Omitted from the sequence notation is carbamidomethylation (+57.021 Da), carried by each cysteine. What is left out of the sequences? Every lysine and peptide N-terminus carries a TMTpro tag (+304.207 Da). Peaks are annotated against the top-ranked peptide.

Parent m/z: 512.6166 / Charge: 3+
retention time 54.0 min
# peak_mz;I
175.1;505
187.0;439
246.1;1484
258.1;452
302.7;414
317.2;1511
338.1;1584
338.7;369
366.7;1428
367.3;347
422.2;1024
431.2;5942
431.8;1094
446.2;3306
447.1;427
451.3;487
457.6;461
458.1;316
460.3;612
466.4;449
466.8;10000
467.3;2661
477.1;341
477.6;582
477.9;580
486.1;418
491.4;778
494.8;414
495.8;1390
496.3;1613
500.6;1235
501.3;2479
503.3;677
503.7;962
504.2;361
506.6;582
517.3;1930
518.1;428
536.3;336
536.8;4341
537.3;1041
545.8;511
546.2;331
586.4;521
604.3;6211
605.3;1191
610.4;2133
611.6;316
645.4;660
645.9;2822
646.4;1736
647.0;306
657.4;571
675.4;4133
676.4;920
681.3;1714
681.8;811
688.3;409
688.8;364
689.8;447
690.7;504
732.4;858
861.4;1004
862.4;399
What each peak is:
mz,ion
175.1,y1
246.1,y2
317.2,y3
338.1,y7^2
366.7,b5^2
422.2,y9-18^2 or b6-18^2
431.2,y9^2 or b6^2
446.2,y4
447.1,y4 13C
466.8,y10^2 or b7^2
491.4,b2
501.3,b8-18^2
517.3,y5
518.1,y5 13C
536.8,b9-18^2
545.8,b9^2
586.4,b3-18
604.3,y6 or b3
610.4,b10^2
645.9,b11^2
675.4,b4 or y7
681.3,b12^2
732.4,b5
861.4,y9 or b6
Best match: SVLAGEASAEAAR
Match probability: 99%
Intensity explained: 67% | Bond coverage: 8 of 12 | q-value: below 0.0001 | From protein: Phosphoserine phosphatase (KY5_4537c, A0A291QDM8) | Observed mass: 1534.828 Da | Order not shown by the fragments: S1-V2, L3-G5, A7-S8

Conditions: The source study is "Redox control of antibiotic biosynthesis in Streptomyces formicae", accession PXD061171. The sample was obtained from Streptomyces formicae. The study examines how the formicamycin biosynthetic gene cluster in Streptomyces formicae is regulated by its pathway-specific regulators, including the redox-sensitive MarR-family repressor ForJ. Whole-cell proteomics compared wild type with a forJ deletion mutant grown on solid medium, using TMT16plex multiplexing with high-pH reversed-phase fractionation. Sample details: material: whole-cell biomass; medium: SFM agar; time: 5 days growth. Digested with trypsin. Fragmentation by CID; spectra measured on Orbitrap Eclipse. Expect fragment mass errors of up to 0.5 m/z.